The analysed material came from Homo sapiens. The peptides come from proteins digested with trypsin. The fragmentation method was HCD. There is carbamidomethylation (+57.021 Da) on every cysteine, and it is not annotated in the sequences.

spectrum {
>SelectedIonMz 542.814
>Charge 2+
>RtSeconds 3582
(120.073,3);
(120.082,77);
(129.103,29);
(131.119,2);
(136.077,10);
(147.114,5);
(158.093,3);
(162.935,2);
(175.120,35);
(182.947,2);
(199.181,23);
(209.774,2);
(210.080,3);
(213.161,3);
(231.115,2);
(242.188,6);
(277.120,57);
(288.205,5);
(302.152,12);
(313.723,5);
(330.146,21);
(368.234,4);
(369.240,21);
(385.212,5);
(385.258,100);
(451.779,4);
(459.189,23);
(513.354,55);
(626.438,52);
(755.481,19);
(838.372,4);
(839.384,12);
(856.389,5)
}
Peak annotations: 175.120 y1+, 288.205 y2+, 385.258 y3+, 513.354 y4+, 626.438 y5+, 313.723 y5++, 755.481 y6+, 158.093 y1-NH3+, 368.234 y3-NH3+, 369.240 y6-H2O++, 242.188 int(LK)
Peptide: [+42.0106]-RMELKPLR, probability 0.90
PTMs: acetylation on the N-terminus | Chemical formula: C47H85N15O12S | Matched intensity: 50% | From protein: 3'-5' exoribonuclease HELZ2 (HELZ2, Q9BYK8) | Species: Homo sapiens | Neutral mass: 1083.613 Da